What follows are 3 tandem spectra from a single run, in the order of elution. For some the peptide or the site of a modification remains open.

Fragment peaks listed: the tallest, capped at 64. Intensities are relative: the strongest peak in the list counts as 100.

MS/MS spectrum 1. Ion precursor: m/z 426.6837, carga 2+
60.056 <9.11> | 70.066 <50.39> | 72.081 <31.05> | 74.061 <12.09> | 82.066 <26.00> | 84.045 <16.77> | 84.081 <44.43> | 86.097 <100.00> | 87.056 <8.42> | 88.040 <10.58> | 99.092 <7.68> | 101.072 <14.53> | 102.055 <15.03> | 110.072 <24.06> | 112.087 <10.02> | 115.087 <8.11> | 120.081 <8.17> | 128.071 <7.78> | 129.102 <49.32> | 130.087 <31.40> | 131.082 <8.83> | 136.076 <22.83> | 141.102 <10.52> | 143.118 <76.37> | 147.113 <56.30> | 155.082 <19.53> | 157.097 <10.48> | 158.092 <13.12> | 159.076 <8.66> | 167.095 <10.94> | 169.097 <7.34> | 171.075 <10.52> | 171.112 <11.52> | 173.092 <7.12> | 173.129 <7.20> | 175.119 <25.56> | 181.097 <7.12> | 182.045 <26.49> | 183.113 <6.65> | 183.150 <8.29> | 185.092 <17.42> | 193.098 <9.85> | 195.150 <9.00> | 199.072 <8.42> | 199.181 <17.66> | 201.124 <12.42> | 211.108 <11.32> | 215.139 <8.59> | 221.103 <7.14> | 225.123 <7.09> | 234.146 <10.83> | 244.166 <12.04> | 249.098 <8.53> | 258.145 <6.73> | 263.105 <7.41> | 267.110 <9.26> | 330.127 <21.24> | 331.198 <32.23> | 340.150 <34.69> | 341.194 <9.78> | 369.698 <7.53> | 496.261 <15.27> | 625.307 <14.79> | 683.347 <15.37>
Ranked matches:
1) DMQM(+15.99)PSK 0.25
Ion assignments: 70.07 (immonium P), 84.05 (immonium Q-NH3), 84.08 (immonium K-NH3), 88.04 (a1), 101.07 (immonium Q), 129.10 (y1-H2O), 130.09 (y1-NH3), 147.11 (y1), 234.15 (y2), 331.20 (y3)

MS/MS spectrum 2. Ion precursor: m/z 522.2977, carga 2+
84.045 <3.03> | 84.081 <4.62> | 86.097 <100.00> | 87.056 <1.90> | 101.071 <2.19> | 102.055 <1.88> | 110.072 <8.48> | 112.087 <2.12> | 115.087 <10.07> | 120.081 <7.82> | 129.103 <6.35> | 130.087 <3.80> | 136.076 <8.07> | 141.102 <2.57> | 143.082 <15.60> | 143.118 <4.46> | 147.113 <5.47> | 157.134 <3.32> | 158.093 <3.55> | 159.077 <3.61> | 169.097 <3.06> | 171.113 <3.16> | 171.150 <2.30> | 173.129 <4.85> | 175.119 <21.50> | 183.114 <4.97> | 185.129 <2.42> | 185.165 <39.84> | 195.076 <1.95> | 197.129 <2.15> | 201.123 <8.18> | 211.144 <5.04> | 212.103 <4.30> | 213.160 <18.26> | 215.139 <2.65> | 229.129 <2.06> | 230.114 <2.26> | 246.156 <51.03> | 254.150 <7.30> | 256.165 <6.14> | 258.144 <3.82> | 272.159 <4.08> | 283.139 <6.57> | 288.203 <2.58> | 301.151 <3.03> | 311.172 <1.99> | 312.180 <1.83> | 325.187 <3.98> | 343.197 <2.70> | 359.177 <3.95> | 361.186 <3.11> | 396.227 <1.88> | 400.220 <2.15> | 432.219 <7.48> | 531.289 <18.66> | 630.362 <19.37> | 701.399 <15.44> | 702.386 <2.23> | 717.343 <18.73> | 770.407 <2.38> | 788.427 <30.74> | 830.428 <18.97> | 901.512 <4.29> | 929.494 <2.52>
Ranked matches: no reliable match

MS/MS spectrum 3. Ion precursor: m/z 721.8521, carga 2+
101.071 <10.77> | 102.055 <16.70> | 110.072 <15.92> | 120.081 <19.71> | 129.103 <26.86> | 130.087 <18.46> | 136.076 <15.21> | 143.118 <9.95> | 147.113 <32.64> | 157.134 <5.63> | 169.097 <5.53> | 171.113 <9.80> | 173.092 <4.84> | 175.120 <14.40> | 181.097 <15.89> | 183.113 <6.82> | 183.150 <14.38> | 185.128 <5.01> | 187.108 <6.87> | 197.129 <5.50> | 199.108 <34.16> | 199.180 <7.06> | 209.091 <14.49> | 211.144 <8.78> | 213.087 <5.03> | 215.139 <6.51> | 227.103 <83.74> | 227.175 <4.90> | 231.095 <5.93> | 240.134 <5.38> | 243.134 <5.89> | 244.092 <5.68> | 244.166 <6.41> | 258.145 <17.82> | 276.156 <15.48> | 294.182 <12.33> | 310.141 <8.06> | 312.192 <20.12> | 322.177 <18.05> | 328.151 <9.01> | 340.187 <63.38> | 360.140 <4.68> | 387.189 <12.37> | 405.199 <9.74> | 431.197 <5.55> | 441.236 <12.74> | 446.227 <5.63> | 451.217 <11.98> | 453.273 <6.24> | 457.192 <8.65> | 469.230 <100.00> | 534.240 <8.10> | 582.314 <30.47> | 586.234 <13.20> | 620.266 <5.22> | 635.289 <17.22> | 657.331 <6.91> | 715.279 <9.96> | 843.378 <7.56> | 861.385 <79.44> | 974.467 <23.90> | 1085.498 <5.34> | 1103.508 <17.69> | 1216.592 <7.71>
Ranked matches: unassigned

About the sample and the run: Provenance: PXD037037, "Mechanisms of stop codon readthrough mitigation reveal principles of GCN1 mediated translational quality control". The study's record names Caenorhabditis elegans and Homo sapiens. Cleavage enzyme: trypsin. Tandem mass spectra were obtained on Q Exactive HF by means of HCD fragmentation.